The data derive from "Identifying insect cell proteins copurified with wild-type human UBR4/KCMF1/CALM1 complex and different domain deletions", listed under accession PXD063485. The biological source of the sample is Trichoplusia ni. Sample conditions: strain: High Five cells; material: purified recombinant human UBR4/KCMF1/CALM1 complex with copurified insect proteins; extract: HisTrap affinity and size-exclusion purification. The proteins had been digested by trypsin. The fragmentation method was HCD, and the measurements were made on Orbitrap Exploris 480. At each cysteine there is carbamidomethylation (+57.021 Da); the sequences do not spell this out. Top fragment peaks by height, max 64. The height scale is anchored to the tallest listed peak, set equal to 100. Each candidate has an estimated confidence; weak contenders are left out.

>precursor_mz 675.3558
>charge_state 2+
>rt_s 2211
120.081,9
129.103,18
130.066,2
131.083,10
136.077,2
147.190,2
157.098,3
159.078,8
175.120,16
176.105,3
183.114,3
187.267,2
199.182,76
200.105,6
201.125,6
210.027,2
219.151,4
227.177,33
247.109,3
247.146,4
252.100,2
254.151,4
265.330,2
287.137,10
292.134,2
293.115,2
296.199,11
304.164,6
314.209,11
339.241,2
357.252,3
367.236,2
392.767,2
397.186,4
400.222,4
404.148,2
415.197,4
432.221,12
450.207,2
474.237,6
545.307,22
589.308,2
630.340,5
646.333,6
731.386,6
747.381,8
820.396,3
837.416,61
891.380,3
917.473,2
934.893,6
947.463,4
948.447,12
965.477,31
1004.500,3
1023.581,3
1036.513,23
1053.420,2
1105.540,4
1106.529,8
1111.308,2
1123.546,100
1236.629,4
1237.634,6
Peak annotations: 175.120 is y1, 304.164 is y2, 432.221 is y3, 545.307 is y4, 837.416 is y6, 965.477 is y7, 1036.513 is y8, 1123.546 is y9, 1236.629 is y10, 227.177 is b2, 314.209 is b3, 287.137 is y2-NH3, 415.197 is y3-NH3, 820.396 is y6-NH3, 947.463 is y7-H2O, 948.447 is y7-NH3, 474.237 is y7-H2O 2+, 1105.540 is y9-H2O, 1106.529 is y9-NH3, 296.199 is b3-H2O, 367.236 is b4-H2O, 199.182 is a2, 131.083 is int(SA-CO), 159.078 is int(SA), 183.114 is int(LS-H2O), 200.105 is int(AQ), 201.125 is int(LS), 293.115 is int(YE), 400.222 is int(LSAQ), 136.077 is immonium Y
Sequence: LLSAQYELQER
Match confidence: 0.99
Mods: none
Molecular formula: C59H96N16O20
Monoisotopic mass: 1348.6987 Da
Mass error: -1.2 ppm
Bond coverage: 9 of 10
Source protein: Unconventional myosin-Va isoform X1 (LOC113499869, A0A7E5W6V9)
Location: 1075-1085
Precursor neutral mass: 1348.697 Da